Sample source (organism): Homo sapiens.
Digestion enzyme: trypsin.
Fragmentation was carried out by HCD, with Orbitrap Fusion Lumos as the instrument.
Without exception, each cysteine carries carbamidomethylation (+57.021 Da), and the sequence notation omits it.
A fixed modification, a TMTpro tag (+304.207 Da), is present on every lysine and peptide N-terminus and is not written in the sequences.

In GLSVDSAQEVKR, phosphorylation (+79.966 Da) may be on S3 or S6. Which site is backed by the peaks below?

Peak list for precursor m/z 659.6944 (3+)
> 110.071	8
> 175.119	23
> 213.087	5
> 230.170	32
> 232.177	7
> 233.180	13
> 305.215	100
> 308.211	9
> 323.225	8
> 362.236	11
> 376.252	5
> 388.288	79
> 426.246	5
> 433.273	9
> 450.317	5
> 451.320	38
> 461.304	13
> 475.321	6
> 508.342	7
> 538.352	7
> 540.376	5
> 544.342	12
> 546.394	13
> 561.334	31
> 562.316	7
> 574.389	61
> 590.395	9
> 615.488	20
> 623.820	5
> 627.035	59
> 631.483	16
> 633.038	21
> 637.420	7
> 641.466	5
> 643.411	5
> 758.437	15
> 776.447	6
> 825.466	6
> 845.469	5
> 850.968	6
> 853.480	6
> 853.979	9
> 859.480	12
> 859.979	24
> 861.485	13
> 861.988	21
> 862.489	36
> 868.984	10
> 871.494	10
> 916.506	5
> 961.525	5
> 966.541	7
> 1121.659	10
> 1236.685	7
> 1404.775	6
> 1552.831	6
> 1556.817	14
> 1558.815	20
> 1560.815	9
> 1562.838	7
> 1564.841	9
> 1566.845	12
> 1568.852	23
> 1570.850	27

Supporting ion data: y7++ at 561.334, y7 at 1121.659 and y8 at 1236.685. Fit: S3, not S6. The site is S3, and the peptide is written GLS(ph)VDSAQEVKR.

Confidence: near certain, 99%
Marked peaks: y1 = 175.12 | tag ion = 305.22 | b1 = 362.24 | b2 = 475.32 | b3-H3PO4 = 544.34 | y7++ = 561.33 | y2-NH3 = 590.40 | parent-H3PO4+++ = 627.04 | b4-H3PO4 = 643.41 | b5-H3PO4 = 758.44 | b6-H3PO4 = 845.47 | b7-H3PO4 = 916.51 | y7 = 1121.66 | y8 = 1236.69 | y10-H3PO4 = 1404.78